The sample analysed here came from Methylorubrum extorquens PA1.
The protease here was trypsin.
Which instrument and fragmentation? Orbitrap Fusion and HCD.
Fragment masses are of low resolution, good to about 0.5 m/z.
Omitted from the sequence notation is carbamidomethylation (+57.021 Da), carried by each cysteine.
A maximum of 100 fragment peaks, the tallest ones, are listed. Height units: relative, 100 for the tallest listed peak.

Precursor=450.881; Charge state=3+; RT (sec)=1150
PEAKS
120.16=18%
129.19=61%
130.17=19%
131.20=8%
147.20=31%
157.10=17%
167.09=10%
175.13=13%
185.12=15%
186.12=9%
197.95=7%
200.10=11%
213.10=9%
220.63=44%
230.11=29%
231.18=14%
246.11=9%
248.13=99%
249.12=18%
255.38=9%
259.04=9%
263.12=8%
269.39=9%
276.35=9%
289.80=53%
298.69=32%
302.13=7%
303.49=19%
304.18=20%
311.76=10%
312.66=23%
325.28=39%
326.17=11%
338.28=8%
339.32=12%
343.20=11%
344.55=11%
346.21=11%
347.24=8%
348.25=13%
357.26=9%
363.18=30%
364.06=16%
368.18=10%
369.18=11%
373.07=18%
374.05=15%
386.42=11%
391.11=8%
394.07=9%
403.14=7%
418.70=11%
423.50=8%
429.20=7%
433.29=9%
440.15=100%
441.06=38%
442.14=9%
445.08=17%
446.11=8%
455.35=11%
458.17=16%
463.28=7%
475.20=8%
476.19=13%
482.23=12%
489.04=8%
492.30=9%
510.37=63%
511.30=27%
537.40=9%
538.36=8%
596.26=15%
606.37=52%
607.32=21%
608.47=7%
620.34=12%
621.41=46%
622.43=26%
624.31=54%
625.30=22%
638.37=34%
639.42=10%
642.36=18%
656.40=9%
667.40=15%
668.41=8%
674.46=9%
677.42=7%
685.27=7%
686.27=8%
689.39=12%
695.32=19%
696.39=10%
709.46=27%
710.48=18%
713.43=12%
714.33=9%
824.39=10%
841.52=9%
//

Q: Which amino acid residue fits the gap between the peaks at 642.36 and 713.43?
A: Observed 71.07, residue mass 71.04, matched to alanine (A).

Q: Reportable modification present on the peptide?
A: No modifications to list.

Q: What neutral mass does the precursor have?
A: Result 1349.621 Da; calc: (m/z − 1.00728) × 3.

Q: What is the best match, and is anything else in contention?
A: EGRDPSAQFDTK
ID confidence: 99%

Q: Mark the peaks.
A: 120.16: F immonium; 129.19: y1-H2O; 147.20: y1; 248.13: y2; 343.20: b3; 346.21: y3-NH3 or y6-H2O++; 357.26: b7++; 363.18: y3; 458.17: b4; 492.30: y4-H2O; 510.37: y4; 511.30: y4 13C; 620.34: y5-H2O; 624.31: b6-H2O; 625.30: b6-H2O 13C; 638.37: y5; 639.42: y5 13C; 642.36: b6; 709.46: y6; 713.43: b7; 841.52: b8

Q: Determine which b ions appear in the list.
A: b3, b4, b6, b7 and b8.